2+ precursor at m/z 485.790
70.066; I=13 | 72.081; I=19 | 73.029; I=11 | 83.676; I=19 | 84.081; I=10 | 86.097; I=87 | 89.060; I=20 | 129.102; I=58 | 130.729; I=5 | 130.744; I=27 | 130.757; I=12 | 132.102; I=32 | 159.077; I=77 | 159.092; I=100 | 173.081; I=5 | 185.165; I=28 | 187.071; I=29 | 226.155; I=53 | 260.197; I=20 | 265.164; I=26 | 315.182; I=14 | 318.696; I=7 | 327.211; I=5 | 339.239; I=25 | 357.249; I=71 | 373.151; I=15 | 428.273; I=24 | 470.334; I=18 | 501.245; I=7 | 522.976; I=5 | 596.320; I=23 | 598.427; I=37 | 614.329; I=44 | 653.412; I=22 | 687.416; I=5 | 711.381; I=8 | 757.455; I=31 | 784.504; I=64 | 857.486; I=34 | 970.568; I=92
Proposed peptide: DAWKLPKI 99%
Theoretical neutral mass: 969.5648 Da; Explained intensity: 72%; Protein: NADPH oxidase 2 (CYBB, P04839); Organism: Homo sapiens; Precursor neutral mass: 969.565 Da; Residues whose order the peaks leave open: none
Interpreted peaks: 70.066 [imm(P)] | 84.081 [imm(K-NH3)] | 86.097 [imm(L/I)] | 132.102 [y1] | 159.077 [a2] | 159.092 [imm(W)] | 187.071 [b2] | 226.155 [int. PK] | 260.197 [y2] | 315.182 [int. WK] | 339.239 [y3-H2O] | 357.249 [y3] | 373.151 [b3] | 428.273 [y7++] | 470.334 [y4] | 501.245 [b4] | 596.320 [b5-H2O] | 598.427 [y5] | 614.329 [b5] | 711.381 [b6] | 784.504 [y6] | 970.568 [precursor]

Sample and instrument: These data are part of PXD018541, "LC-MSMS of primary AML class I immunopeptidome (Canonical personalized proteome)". Sample: Homo sapiens. Recorded for this sample: material: leukemic blasts; clinical group: acute myeloid leukemia; extract: MHC class I peptides. The workflow contained no protease digestion step. Measurements were performed with Q Exactive HF as the instrument.